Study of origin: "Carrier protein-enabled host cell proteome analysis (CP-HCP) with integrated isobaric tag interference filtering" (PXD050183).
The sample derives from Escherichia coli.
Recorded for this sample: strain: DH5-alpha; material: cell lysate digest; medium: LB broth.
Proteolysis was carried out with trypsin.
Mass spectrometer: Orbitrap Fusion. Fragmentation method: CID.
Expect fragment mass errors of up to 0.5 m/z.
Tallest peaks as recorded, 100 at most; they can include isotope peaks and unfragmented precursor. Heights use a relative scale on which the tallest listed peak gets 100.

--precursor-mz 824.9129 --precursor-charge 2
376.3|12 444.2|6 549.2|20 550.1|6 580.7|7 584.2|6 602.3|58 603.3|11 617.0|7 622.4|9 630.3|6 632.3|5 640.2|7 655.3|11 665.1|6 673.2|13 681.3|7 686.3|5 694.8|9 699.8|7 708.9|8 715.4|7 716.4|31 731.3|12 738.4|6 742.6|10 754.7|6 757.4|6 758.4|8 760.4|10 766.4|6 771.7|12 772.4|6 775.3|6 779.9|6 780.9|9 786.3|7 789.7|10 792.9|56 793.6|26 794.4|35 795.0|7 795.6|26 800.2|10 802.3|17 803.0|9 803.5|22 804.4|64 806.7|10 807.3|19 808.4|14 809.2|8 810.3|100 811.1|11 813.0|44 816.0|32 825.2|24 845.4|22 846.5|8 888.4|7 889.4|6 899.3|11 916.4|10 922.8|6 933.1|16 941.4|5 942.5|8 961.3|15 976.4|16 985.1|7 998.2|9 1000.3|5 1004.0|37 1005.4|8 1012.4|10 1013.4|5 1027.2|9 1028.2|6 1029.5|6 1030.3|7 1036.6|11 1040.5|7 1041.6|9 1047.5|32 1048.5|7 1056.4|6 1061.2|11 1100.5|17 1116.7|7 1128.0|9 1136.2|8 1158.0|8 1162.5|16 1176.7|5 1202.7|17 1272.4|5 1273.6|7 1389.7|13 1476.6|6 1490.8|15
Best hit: EMLLDAMENPEK(+229.16)
How sure: confident, 99%
Molecular formula: C67[13C]4H118N15[15N]O24S2
Monoisotopic mass: 1647.8051 Da
Precursor error: +3.7 ppm
Explained intensity: 27%
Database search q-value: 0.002
Protein: Formate acetyltransferase 1 (pflB, P09373)
Protein positions: 714-725
Organism: Escherichia coli
Precursor neutral mass: 1647.811 Da
Order not fixed by the main ion series: P10-E11
Explained peaks: y1 at 376.3; y3 at 602.3; y4 at 716.4; y5 at 845.4; y6 at 976.4; y7 at 1047.5; y8 at 1162.5; y10^2 at 694.8; y11^2 at 760.4; b6 at 673.2; b7 at 804.4; b11 at 1273.6; b5-18 at 584.2; b6-18 at 655.3; b7-18 at 786.3; b9-17 at 1030.3; precursor-18^2 at 816.0; y3 iso1 at 603.3; y5 iso1 at 846.5; y7 iso1 at 1048.5